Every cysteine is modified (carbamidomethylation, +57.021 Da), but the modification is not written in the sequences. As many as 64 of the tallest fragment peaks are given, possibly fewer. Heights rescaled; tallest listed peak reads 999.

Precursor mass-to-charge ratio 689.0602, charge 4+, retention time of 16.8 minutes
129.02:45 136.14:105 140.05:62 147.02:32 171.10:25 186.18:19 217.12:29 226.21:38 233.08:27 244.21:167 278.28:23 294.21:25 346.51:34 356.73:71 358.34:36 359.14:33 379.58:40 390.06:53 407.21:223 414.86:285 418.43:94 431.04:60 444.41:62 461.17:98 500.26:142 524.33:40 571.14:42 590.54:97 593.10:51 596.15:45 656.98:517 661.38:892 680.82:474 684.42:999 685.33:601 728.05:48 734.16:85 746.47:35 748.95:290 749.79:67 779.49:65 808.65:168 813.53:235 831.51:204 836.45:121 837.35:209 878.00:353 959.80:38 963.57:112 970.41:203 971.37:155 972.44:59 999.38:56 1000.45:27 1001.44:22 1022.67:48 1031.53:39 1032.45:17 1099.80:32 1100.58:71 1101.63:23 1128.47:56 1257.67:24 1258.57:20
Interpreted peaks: imm. Y (136.14), y1 (147.02), y2-H2O (226.21), y2 (244.21), y5^2 (278.28), b7^2 (414.86), y4 (418.43), y9^2 (500.26), b10^2 (590.54), b12^2 (684.42), b13^2 (748.95), b21^3 or y22-H2O^3 (808.65), b14^2 (813.53), y15^2 (831.51), y8 (836.45), b22^3 (837.35), b15^2 (878.00), y17^2 (963.57), y9 (999.38), y9+i (1000.45), b18^2 (1031.53), y10 (1128.47), y11 (1257.67), y11+i (1258.57)
Top hit: RRQQGSDYTSTSEEEYGSHHSSPK [confident]
Elemental formula: C112H169N37O45 | Precursor error: +1.6 ppm | Bond coverage: 13 of 23 | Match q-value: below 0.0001 | Source protein: Centrosomal protein of 170 kDa protein B (Cep170b, Q80U49) | Order not shown by the fragments: R1-D7, Y8-T9, T11-S12, G17-S18

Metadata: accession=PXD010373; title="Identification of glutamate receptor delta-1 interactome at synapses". The sample derives from Mus musculus. Conditions of this sample: strain: Swiss; material: brain synaptic membrane fraction; time: postnatal day 15; extract: immunoprecipitation, on-bead tryptic digest. Protease for the digest: trypsin. Mass spectrometer Orbitrap Fusion Lumos, fragmentation HCD. Low-resolution MS/MS; allow 0.5 m/z on fragment masses.